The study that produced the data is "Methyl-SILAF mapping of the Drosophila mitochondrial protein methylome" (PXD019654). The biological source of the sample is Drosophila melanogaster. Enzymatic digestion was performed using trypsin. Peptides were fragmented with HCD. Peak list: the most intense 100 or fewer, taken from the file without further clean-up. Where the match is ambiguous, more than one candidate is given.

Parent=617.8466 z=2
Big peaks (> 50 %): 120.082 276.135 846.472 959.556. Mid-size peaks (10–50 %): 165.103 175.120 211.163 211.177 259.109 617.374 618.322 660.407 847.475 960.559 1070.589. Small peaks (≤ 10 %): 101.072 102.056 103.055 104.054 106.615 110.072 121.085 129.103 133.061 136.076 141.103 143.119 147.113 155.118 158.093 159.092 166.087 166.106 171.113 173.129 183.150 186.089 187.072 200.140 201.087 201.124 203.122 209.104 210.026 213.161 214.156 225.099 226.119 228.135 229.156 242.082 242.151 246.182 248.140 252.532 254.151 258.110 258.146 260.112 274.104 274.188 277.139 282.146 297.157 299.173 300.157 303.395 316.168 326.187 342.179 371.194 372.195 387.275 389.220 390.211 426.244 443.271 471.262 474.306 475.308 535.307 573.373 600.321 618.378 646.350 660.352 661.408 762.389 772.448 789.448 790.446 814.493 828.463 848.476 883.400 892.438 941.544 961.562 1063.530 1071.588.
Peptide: FQLGESVSIVR (prob. 0.99)
Molecular formula: C55H91N15O17
Calculated monoisotopic mass: 1233.6717 Da
Precursor mass error: +5.6 ppm
Intensity explained: 70%
Backbone bonds with an ion: 9 of 10
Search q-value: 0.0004
Protein's organism: Drosophila melanogaster
Neutral mass: 1233.679 Da
Stretches of unproven order: F1-Q2
Labelled peaks:
101.072 → immonium Q
102.056 → immonium E
120.082 → immonium F
121.085 → immonium F isotope
143.119 → internal LG-CO
158.093 → y1-NH3
171.113 → internal LG
173.129 → internal SI-CO
175.120 → y1
187.072 → internal GE
201.124 → internal SI
213.161 → internal IV
214.156 → internal QL-CO
242.151 → internal QL
248.140 → a2
259.109 → b2-NH3
260.112 → b2-NH3 isotope
274.104 → internal GES
274.188 → y2
276.135 → b2
277.139 → b2 isotope
282.146 → internal LGE-H2O
299.173 → internal QLG
300.157 → internal LGE
372.195 → b3-NH3
387.275 → y3
389.220 → b3
474.306 → y4
475.308 → y4 isotope
535.307 → y10-H2O²⁺
573.373 → y5
660.407 → y6
661.408 → y6 isotope
789.448 → y7
790.446 → y7 isotope
828.463 → y8-H2O
846.472 → y8
847.475 → y8 isotope
848.476 → y8 2nd isotope
941.544 → y9-H2O
959.556 → y9
960.559 → y9 isotope
961.562 → y9 2nd isotope
1070.589 → y10-NH3
1071.588 → y10-NH3 isotope